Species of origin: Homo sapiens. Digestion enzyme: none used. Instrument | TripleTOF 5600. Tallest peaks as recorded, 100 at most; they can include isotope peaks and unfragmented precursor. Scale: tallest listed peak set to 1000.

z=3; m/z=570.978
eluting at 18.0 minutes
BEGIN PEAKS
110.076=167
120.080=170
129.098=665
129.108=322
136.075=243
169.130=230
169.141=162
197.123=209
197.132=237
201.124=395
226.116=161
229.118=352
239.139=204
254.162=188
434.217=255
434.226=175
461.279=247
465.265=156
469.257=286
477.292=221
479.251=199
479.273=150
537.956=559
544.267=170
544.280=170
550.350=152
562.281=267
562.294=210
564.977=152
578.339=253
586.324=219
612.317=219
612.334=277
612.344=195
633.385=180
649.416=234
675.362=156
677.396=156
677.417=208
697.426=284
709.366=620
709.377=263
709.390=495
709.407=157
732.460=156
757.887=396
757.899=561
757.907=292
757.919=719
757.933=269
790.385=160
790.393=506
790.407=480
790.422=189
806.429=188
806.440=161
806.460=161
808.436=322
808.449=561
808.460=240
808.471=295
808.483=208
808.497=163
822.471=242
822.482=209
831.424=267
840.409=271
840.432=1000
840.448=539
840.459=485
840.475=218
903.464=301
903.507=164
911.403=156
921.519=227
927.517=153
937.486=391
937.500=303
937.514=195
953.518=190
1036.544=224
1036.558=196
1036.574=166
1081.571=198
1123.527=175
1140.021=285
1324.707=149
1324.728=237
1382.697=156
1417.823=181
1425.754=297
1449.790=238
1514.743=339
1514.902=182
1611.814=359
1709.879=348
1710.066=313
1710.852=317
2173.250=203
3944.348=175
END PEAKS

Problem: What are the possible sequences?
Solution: VPPRNLMIDIQKDTA (prob. 99%)

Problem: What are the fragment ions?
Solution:
434.226,y4
562.281,y5 +Q
675.362,y6 +I
790.393,y7 +D
903.464,y8 +I
709.377,y12++
1514.743,y13 +P
757.907,y13++
1611.814,y14 +P
806.429,y14++
537.956,y14+++
197.132,b2 +VP
677.417,b6
808.449,b7 +M
921.519,b8 +I
461.279,b8++
1036.558,b9 +D
544.267,y5-H2O
790.422,b7-H2O
903.507,b8-H2O
169.130,a2
649.416,a6
564.977,precursor-H2O+++
578.339,int(PPRNL)
612.334,int(PRNLM)